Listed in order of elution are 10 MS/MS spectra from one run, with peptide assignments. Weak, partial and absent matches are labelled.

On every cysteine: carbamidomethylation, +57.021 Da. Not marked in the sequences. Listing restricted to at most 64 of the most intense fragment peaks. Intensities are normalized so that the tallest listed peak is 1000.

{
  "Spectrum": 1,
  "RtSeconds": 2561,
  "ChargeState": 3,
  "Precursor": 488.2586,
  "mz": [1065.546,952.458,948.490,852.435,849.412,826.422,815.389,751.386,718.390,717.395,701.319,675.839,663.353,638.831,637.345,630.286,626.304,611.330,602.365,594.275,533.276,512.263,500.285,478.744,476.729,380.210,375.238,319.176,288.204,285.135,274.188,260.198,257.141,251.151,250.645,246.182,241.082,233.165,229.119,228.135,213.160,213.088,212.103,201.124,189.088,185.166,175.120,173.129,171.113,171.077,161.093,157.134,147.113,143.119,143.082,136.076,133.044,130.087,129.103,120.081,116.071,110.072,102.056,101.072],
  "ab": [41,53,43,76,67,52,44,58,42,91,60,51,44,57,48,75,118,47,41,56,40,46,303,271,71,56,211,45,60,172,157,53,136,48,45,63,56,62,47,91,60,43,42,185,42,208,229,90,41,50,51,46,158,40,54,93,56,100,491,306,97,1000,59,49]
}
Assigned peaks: 102.056 = immonium E, 110.072 = immonium H, 120.081 = immonium F, 173.129 = VT-CO internal, 175.120 = y1, 201.124 = VT internal, 228.135 = IN internal, 229.119 = EV internal, 250.645 = y4(2+), 257.141 = a2, 274.188 = y2, 285.135 = b2, 319.176 = y5(2+), 380.210 = b3-H2O, 500.285 = y4, 512.263 = b4, 533.276 = y9(2+), 611.330 = b5, 637.345 = y5, 663.353 = y11(2+), 751.386 = y6, 826.422 = b7, 852.435 = y7, 1065.546 = y9
Top candidate: HFINVTNHPEVR (99%)
Backbone bonds with an ion: 10 of 11
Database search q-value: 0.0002
Protein match: Vitellogenin (NEMVEDRAFT_v1g205229, A7S177)

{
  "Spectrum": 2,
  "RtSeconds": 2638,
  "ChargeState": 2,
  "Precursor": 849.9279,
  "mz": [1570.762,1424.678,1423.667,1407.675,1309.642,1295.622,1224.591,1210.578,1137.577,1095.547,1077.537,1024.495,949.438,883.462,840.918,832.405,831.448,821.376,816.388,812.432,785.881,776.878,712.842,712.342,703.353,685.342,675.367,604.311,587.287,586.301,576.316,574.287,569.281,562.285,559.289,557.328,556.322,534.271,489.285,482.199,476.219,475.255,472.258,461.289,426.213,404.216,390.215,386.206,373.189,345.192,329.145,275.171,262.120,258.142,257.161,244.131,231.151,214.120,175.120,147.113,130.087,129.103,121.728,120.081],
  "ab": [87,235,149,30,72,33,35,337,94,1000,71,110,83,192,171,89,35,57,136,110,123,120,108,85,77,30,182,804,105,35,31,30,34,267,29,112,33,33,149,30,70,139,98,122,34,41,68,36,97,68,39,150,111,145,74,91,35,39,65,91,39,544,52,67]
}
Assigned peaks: 120.081 = immonium F, 129.103 = y1-H2O, 130.087 = y1-NH3, 147.113 = y1, 214.120 = NV internal, 257.161 = y2-H2O, 258.142 = y2-NH3, 262.120 = FN internal, 275.171 = y2, 329.145 = NVD internal, 373.189 = b3-NH3, 386.206 = y3-H2O, 390.215 = b3, 404.216 = y3, 461.289 = a4, 472.258 = b4-NH3, 475.255 = y4, 476.219 = FNVD internal, 489.285 = b4, 534.271 = PDAHL internal, 562.285 = y5, 569.281 = b10(2+), 576.316 = a5, 586.301 = b5-H2O, 587.287 = b5-NH3, 604.311 = b5, 675.367 = y6, 712.342 = y13(2+), 712.842 = b13(2+), 776.878 = b14(2+), 785.881 = y14(2+), 812.432 = y7, 816.388 = b7, 840.918 = precursor-H2O(2+), 883.462 = y8, 1024.495 = b9, 1077.537 = y10-H2O, 1095.547 = y10, 1137.577 = b10, 1210.578 = y11, 1224.591 = b11, 1295.622 = b12, 1309.642 = y12, 1407.675 = b13-NH3, 1423.667 = y13, 1424.678 = b13, 1570.762 = y14
Top candidate: KFNVDPDAHLSAEQK (90%)
Backbone bonds with an ion: 13 of 14
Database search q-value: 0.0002
Protein match: Failed axon connections homolog (NEMVEDRAFT_v1g98829, A7RZI7)

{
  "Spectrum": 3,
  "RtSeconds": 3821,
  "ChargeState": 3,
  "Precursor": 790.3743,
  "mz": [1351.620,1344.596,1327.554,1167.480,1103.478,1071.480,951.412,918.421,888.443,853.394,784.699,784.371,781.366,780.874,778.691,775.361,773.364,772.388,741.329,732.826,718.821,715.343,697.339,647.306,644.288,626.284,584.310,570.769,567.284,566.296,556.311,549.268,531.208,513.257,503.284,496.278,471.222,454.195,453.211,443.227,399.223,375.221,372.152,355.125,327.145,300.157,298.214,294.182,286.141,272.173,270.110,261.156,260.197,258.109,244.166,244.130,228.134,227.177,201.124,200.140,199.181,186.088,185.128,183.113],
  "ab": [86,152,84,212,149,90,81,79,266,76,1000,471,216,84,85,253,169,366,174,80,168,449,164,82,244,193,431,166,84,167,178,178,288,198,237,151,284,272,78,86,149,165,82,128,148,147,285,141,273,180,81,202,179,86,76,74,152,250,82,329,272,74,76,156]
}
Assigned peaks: 200.140 = a2, 228.134 = b2, 244.130 = y2-NH3, 261.156 = y2, 372.152 = EQN internal, 454.195 = b4-H2O, 513.257 = y8(2+), 570.769 = y9(2+), 626.284 = y10-H2O(2+), 647.306 = y5, 732.826 = b12-NH3(2+), 741.329 = b12(2+), 775.361 = y6, 784.371 = precursor-H2O(3+), 784.699 = precursor-NH3(3+), 853.394 = b14-NH3(2+), 888.443 = y7, 1071.480 = y17(2+), 1103.478 = b18-NH3(2+), 1327.554 = b11-NH3, 1344.596 = b11
Top candidate: QVEDERTELEDHLQEEQNK (90%)
Backbone bonds with an ion: 7 of 18
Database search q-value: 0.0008
Protein match: Myosin motor domain-containing protein (NEMVEDRAFT_v1g60683, A7RUF8)

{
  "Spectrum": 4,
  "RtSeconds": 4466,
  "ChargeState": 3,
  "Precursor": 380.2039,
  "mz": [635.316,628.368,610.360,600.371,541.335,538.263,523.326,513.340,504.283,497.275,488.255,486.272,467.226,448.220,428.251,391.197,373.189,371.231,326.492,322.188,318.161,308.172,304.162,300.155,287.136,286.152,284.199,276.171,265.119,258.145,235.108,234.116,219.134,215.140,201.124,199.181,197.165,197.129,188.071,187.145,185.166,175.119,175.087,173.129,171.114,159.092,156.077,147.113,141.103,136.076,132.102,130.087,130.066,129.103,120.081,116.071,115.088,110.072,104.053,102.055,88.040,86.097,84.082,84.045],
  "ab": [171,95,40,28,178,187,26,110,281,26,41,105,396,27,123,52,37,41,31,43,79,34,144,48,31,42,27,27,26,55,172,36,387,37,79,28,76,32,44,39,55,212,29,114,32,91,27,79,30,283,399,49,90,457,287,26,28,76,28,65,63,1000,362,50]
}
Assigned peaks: 84.045 = immonium E-H2O, 84.082 = immonium K-NH3, 86.097 = immonium L/I, 88.040 = a1, 102.055 = immonium E, 120.081 = immonium F, 136.076 = immonium Y, 175.119 = y1, 234.116 = y3(2+), 235.108 = a2, 276.171 = FK internal, 286.152 = y2-H2O, 287.136 = y2-NH3, 304.162 = y2, 318.161 = y5(2+), 373.189 = b3-H2O, 391.197 = b3, 467.226 = y3, 486.272 = b4-H2O, 504.283 = b4, 538.263 = y4, 635.316 = y5
Top candidate: DFKLPAYER (99%)
Backbone bonds with an ion: 6 of 8
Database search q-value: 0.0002
Protein match: Tight junction protein ZO-1 (NEMVEDRAFT_v1g242549, A7S398)

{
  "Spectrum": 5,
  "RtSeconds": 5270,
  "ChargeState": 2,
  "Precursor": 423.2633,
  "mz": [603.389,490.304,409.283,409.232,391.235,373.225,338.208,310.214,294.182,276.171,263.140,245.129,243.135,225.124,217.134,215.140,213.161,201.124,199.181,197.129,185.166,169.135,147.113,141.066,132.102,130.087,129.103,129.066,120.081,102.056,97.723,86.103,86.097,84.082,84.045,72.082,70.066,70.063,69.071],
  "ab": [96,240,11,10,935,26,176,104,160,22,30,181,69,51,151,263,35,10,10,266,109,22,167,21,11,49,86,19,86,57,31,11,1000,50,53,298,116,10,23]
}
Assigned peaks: 70.066 = immonium P, 72.082 = immonium V, 84.045 = immonium E-H2O, 84.082 = immonium K-NH3, 86.097 = immonium L/I, 102.056 = a1, 120.081 = immonium F, 129.103 = y1-H2O, 130.087 = y1-NH3, 147.113 = y1, 169.135 = VP-CO internal, 185.166 = IV-CO internal, 197.129 = VP internal, 213.161 = IV internal, 215.140 = a2, 217.134 = PF-CO internal, 225.124 = b2-H2O, 243.135 = b2, 245.129 = PF internal, 276.171 = y2-H2O, 294.182 = y2, 310.214 = IVP internal, 338.208 = b3-H2O, 373.225 = y3-H2O, 391.235 = y3, 490.304 = y4, 603.389 = y5
Top candidate: ELIVPFK (98%)
Backbone bonds with an ion: 5 of 6
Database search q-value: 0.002
Protein match: peptidylprolyl isomerase (NEMVEDRAFT_v1g162983, A7RUV7)

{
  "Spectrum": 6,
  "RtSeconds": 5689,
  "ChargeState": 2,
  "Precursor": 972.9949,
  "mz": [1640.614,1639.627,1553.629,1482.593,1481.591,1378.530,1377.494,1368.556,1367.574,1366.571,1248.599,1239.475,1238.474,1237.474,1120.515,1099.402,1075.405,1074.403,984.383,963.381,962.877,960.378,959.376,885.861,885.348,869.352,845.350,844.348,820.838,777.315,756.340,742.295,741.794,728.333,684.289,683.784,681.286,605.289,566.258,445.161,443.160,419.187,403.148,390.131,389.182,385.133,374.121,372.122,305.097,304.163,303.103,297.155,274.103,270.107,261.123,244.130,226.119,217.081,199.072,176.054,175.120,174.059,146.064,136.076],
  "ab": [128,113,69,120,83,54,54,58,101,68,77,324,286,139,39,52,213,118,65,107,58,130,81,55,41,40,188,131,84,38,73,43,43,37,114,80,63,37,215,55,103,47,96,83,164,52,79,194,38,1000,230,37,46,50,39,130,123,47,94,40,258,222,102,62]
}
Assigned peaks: 1120.515 = y11, 1248.599 = y13
Top candidate: GGQELLVGAGDGTVAVVDCK (60%); alternatively SEIMRISHEQQAMKEK (10%)

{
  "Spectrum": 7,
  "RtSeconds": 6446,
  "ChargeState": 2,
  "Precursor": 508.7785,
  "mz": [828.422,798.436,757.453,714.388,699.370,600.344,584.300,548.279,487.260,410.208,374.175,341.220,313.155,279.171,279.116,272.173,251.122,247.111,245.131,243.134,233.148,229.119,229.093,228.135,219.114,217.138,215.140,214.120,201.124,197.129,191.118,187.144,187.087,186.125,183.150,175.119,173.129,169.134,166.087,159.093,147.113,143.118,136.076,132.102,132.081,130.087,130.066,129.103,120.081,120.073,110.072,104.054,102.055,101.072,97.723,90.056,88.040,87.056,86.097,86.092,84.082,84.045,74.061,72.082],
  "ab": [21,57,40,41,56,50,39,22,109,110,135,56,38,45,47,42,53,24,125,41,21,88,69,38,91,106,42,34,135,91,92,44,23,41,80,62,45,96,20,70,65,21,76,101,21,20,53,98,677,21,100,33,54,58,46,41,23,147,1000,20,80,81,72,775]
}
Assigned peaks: 72.082 = immonium V, 84.045 = immonium E-H2O, 84.082 = immonium K-NH3, 86.097 = immonium L/I, 102.055 = immonium E, 120.081 = immonium F, 129.103 = y1-H2O, 130.087 = y1-NH3, 136.076 = immonium Y, 147.113 = y1, 191.118 = a2, 219.114 = b2, 699.370 = y5, 798.436 = y6
Top candidate: FAVFEYLK (85%)
Backbone bonds with an ion: 3 of 7
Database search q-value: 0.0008
Protein match: Citrate transport protein (NEMVEDRAFT_v1g237474, A7SSE4)

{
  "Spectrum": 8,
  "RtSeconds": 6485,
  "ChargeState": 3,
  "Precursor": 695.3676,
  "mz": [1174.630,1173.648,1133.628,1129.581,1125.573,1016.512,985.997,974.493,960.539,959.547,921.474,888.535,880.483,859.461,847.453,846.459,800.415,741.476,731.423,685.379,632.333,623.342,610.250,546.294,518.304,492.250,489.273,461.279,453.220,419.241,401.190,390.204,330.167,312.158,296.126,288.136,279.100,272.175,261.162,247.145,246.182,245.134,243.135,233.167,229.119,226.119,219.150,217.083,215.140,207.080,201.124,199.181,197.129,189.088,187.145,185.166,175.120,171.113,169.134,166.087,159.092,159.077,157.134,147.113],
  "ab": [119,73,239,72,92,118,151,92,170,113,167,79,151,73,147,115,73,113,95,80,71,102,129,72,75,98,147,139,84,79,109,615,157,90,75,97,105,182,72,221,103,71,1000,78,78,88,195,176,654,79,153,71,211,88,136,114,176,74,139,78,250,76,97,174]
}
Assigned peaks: 147.113 = y1, 215.140 = a2, 243.135 = b2, 246.182 = y2, 330.167 = a3, 623.342 = y5, 685.379 = y13(2+), 880.483 = y8, 921.474 = y17(2+), 985.997 = y18(2+), 1133.628 = y11
Top candidate: IEDDLEHVGPVSAVYDVVK (90%)
Backbone bonds with an ion: 8 of 18
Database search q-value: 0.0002
Protein match: Microtubule-actin cross-linking factor 1 (NEMVEDRAFT_v1g189121, A7SF35)

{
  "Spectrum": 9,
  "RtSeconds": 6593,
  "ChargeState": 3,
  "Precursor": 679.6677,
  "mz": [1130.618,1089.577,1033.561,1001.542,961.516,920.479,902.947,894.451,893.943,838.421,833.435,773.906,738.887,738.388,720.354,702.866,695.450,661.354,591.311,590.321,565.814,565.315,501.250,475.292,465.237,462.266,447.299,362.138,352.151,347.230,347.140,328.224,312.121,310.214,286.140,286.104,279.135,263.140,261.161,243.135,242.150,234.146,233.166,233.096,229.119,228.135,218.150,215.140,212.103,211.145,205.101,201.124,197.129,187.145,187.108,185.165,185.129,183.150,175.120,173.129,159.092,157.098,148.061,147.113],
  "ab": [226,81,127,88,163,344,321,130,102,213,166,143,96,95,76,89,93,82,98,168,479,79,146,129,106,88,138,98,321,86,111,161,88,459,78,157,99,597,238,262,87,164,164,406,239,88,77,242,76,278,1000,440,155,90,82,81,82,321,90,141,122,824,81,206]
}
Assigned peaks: 147.113 = y1, 205.101 = a2, 233.096 = b2, 234.146 = y2, 347.230 = y3, 362.138 = b3, 702.866 = y12(2+), 720.354 = y6, 738.388 = y13(2+), 738.887 = y13(2+) iso1, 773.906 = y14(2+), 833.435 = y7, 838.421 = y15(2+), 893.943 = y16-H2O(2+), 894.451 = y16-H2O(2+) iso1, 902.947 = y16(2+), 961.516 = y8, 1089.577 = y9
Top candidate: TMEEAATDVQKLEEDLSK (99%)
Backbone bonds with an ion: 12 of 17
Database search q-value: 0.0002
Protein match: Constitutive coactivator of PPAR-gamma-like protein 1 homolog (NEMVEDRAFT_v1g240506, A7RT77)

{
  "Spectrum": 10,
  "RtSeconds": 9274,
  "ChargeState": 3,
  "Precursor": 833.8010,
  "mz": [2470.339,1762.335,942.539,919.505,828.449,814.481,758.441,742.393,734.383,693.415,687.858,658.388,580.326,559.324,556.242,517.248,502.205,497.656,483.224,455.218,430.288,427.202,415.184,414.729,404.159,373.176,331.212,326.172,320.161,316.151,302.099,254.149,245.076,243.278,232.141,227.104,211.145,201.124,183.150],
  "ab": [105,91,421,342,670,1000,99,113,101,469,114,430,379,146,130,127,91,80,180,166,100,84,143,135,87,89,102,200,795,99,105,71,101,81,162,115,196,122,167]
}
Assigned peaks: 183.150 = LP-CO internal, 211.145 = LP internal, 227.104 = PE internal, 232.141 = y2, 245.076 = DE internal, 326.172 = PLD internal, 331.212 = y3, 455.218 = EPLD internal, 559.324 = y5, 580.326 = b5, 658.388 = y6, 693.415 = b6, 814.481 = y8, 919.505 = b8, 942.539 = y9
Top candidate: MIHVVLPEPLDEALQGVVEVVGR (90%)
Backbone bonds with an ion: 9 of 22
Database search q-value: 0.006
Protein match: Replication protein A 14 kDa subunit (NEMVEDRAFT_v1g236362, A7RHZ6)

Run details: Organism: Nematostella vectensis. The study asks how abiotic stress affects venom (toxin) production in the sea anemone Nematostella vectensis from populations along a latitudinal cline. For proteomics, female polyps from a Massachusetts and a North Carolina population were exposed to a combined stress (heat, salinity, UV) or kept at control conditions, and their proteomes were compared by label-free quantification, with control and stress samples run in pairs and technical triplicates. Recorded for this sample: material: whole polyps (3 females pooled); strain: North Carolina population; treatment: control (20 °C, normal conditions). The proteins underwent trypsin digestion. Fragmentation was carried out by HCD, with Q Exactive as the instrument.